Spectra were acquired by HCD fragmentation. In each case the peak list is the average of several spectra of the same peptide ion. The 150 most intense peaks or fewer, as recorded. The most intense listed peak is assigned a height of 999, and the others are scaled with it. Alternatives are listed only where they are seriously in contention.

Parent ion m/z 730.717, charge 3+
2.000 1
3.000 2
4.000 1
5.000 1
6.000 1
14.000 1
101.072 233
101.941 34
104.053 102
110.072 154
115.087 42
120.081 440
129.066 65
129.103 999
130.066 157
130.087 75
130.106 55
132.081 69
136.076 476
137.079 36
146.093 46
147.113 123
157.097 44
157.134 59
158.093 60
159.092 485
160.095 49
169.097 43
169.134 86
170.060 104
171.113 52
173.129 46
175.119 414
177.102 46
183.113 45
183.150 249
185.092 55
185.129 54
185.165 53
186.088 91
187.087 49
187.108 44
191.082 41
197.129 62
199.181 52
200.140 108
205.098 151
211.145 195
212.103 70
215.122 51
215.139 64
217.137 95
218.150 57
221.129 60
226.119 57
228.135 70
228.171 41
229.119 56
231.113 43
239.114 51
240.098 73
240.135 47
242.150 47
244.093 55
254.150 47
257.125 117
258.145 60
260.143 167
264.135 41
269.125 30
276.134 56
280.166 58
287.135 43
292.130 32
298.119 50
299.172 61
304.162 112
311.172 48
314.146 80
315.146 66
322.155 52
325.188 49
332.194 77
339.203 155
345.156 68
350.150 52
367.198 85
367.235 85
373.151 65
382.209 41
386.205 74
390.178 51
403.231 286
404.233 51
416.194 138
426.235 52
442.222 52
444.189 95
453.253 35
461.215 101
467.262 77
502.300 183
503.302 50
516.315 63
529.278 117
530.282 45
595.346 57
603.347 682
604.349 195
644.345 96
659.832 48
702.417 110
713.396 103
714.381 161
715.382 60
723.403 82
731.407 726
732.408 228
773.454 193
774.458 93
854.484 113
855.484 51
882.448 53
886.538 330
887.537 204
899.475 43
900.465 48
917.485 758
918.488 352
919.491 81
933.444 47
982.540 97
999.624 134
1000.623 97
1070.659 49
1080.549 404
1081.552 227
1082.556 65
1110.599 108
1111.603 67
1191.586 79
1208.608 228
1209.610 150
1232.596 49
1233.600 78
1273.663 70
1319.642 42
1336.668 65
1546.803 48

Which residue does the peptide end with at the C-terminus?
Residue: arginine (R).

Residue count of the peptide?
It contains 18 residues.

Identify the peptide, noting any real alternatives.
MKPLSSPLQQYWQTVVER
Match confidence: 0.99

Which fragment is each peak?
175.119 (y1), 304.162 (y2), 403.231 (y3), 502.300 (y4), 603.347 (y5), 917.485 (y7), 1080.549 (y8), 1208.608 (y9), 1336.668 (y10), 1546.803 (y12), 260.143 (b2), 644.345 (b6), 854.484 (b8), 982.540 (b9), 1110.599 (b10), 1273.663 (b11), 158.093 (y1-NH3), 287.135 (y2-NH3), 386.205 (y3-NH3), 713.396 (y6-H2O), 714.381 (y6-NH3), 899.475 (y7-H2O), 900.465 (y7-NH3), 1191.586 (y9-NH3), 1319.642 (y10-NH3), 659.832 (y10-H2O^2+), 453.253 (b4-NH3), 157.097 (int. SP-CO), 183.150 (int. PL-CO), 185.092 (int. SP), 211.145 (int. PL), 229.119 (int. VE), 242.150 (int. LQ), 257.125 (int. QQ), 264.135 (int. QY-CO), 292.130 (int. QY), 315.146 (int. WQ), 322.155 (int. YW-CO), 339.203 (int. PLQ), 350.150 (int. YW), 416.194 (int. WQT), 426.235 (int. SPLQ), 467.262 (int. PLQQ), 595.346 (int. PLSSPL), 101.072 (imm Q), 104.053 (imm M), 136.076 (imm Y), 159.092 (imm W), 137.079 (imm Y M+1), 160.095 (imm W M+1), 404.233 (y3 M+1), 503.302 (y4 M+1), 604.349 (y5 M+1), 715.382 (y6-NH3 M+1), 855.484 (b8 M+1), 918.488 (y7 M+1), 919.491 (y7 M+2), 1081.552 (y8 M+1), 1082.556 (y8 M+2), 1111.603 (b10 M+1), 1209.610 (y9 M+1)

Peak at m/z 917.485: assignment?
The ion y7 accounts for m/z 917.485: the last 7 residues (WQTVVER), charge 1+.

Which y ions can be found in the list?
y1, y2, y3, y4, y5, y7, y8, y9, y10 and y12.

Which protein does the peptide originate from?
Bifunctional glutamine synthetase adenylyltransferase/adenylyl-removing enzyme (glnE, P30870), residues 1 to 18.